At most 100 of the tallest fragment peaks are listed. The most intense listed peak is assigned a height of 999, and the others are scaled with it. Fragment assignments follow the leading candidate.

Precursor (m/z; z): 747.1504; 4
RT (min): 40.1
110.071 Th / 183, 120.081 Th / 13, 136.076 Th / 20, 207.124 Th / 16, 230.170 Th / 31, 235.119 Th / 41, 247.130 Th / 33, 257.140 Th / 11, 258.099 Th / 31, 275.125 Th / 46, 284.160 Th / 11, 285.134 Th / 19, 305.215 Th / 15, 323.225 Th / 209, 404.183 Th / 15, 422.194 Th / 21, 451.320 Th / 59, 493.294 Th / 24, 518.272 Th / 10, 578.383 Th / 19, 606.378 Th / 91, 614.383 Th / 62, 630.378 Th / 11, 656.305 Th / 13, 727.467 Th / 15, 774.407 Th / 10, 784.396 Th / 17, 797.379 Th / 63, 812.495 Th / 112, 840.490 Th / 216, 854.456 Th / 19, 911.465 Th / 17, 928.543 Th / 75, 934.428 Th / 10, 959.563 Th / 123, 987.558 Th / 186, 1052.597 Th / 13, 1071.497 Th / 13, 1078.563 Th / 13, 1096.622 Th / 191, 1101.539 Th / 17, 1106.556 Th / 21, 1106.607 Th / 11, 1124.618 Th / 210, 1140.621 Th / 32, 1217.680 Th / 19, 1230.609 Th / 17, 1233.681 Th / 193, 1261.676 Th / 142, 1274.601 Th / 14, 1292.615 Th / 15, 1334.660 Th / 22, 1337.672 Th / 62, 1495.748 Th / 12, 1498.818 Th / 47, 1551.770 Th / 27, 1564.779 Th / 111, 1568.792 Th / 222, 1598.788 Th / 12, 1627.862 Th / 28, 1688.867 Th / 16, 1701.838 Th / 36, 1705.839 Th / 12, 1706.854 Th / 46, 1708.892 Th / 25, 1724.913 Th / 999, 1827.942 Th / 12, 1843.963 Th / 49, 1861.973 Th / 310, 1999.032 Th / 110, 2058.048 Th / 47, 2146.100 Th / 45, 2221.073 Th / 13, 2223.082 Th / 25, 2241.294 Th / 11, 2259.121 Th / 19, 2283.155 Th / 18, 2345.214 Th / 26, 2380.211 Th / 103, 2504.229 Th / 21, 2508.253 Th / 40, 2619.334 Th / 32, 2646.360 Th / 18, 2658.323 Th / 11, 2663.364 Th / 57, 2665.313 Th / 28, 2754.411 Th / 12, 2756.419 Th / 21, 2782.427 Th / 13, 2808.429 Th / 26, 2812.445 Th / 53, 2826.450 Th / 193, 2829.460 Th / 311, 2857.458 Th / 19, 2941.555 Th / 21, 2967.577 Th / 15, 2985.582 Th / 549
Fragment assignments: {"451.320": "y1 +K[TMTpro]", "614.383": "y2 +Y", "727.467": "y3 +I", "928.543": "y5 +SN", "1140.621": "y7 +PD", "1498.818": "y10 +TTR", "1627.862": "y11 +E", "1724.913": "y12 +P", "1861.973": "y13 +H", "1999.032": "y14 +H", "2146.100": "y15 +F", "2283.155": "y16 +H", "2380.211": "y17 +P", "493.294": "b2 +[TMTpro]-TS", "606.378": "b3 +L", "840.490": "b5 +PH", "987.558": "b6 +F", "1124.618": "b7 +H", "1261.676": "b8 +H", "2058.048": "b15", "2259.121": "b17 +SN", "1843.963": "y13-H2O", "1106.607": "b7-H2O", "1827.942": "b13-H2O", "578.383": "a3", "812.495": "a5", "959.563": "a6", "1096.622": "a7", "1233.681": "a8", "2985.582": "precursor", "207.124": "internal PH-CO", "235.119": "internal PH", "247.130": "internal HH-CO", "257.140": "internal HF-CO", "275.125": "internal HH", "285.134": "internal HF", "422.194": "internal HFH", "656.305": "internal PHFHH", "110.071": "imm. H", "120.081": "imm. F", "136.076": "imm. Y", "305.215": "cleaved tag"}
Leading candidate: [TMTpro]-TSLPHFHHPETTRPDSNIYK[TMTpro], high, 99%
Modified residues: a TMTpro tag on the N-terminus and a TMTpro tag on K20 | Elemental formula: C122[13C]14H207N33[15N]4O38 | Theoretical neutral mass: 2984.5754 Da | Intensity explained: 68% | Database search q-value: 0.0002 | Neutral mass: 2984.572 Da | Residues the ladder does not order: T1-S2, T11-R13, P14-D15, S16-N17

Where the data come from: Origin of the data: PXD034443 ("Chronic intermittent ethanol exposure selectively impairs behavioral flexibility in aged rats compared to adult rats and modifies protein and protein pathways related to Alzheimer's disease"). Sample from Rattus norvegicus. The sample: material: hippocampus; time: young adult (8 weeks old at start); tmt mix: ethanol gavage and water gavage rats; fraction: 7. Digestion was done with trypsin. Source instrument: Q Exactive HF.